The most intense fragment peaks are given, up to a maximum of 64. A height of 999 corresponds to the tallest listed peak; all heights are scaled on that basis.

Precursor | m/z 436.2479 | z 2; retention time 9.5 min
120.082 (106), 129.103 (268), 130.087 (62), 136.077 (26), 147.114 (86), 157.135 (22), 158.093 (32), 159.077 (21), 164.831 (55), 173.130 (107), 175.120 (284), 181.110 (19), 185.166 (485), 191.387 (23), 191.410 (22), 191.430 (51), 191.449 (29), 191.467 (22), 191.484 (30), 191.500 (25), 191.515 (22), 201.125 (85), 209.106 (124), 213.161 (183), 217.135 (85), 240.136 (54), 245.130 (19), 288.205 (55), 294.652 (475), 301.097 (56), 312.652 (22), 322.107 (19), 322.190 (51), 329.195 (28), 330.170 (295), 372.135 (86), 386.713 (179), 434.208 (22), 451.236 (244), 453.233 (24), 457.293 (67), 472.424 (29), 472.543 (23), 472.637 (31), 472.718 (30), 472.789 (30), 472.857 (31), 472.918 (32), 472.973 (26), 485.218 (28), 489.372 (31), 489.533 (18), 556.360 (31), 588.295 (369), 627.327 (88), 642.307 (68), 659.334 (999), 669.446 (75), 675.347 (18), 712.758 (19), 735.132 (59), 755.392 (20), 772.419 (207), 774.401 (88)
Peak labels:
y1-NH3: 158.093
y1: 175.120
int. AH-CO: 181.110
a2: 185.166
int. AH: 209.106
b2: 213.161
y2: 288.205
y4(2+): 294.652
int. HM[Dioxidation]: 301.097
int. LAH: 322.190
y5(2+): 330.170
int. AHM[Dioxidation]: 372.135
y6(2+): 386.713
y3-NH3: 434.208
y3: 451.236
int. LAHM[Dioxidation]: 485.218
y4: 588.295
y5-NH3: 642.307
y5: 659.334
y6-NH3: 755.392
y6: 772.419
Proposed sequence: VLAHM[Dioxidation]LR
Match confidence: probable
Other possibilities: n/a
Modifications: dioxidation on M5; Molecular formula: C37H66N12O10S; Calculated mass: 870.4746 Da; Precursor mass error: +7.7 ppm; Bond coverage: 6 of 6; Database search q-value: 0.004; Organism: Homo sapiens; Order not shown by the fragments: none

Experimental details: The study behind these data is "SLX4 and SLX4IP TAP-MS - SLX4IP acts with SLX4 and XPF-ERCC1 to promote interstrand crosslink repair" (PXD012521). In terms of species, the sample is from Homo sapiens. Enzyme: trypsin. Spectra from Q Exactive, fragmentation method HCD.